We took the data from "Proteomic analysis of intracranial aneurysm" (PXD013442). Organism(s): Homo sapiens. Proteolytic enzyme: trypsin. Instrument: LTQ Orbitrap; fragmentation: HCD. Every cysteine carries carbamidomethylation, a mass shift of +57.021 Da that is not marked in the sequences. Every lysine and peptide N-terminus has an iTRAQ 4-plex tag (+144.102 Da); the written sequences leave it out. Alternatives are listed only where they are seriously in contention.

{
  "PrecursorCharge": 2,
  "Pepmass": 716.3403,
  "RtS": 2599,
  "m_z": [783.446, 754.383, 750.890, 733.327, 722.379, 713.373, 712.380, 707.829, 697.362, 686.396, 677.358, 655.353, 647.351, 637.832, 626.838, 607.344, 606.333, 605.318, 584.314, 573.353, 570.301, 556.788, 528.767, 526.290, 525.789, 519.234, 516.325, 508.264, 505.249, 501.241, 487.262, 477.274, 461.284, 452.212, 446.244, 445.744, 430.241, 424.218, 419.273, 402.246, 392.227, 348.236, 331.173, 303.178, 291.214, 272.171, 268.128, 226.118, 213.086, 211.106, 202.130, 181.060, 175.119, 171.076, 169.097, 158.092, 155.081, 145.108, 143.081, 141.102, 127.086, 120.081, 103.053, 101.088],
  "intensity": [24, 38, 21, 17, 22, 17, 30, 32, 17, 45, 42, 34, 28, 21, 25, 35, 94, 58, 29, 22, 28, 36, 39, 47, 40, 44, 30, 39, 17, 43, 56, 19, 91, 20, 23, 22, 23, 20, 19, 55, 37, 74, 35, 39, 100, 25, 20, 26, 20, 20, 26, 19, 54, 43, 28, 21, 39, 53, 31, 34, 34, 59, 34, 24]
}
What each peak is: 175.119 y1 +R, 303.178 y2 +Q, 402.246 y3 +V, 606.333 y5 +GF, 158.092 y1-NH3, 707.829 precursor-NH3²⁺, 120.081 immonium F, 145.108 cleaved tag
Best match: YQCTEGFVQR
Confidence in the match: 90%
Modified residues: only the fixed ones; Matched intensity: 18%; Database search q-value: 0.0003; Protein: Aggrecan core protein (ACAN, P16112); Residues: 2474-2483; Precursor neutral mass: 1430.666 Da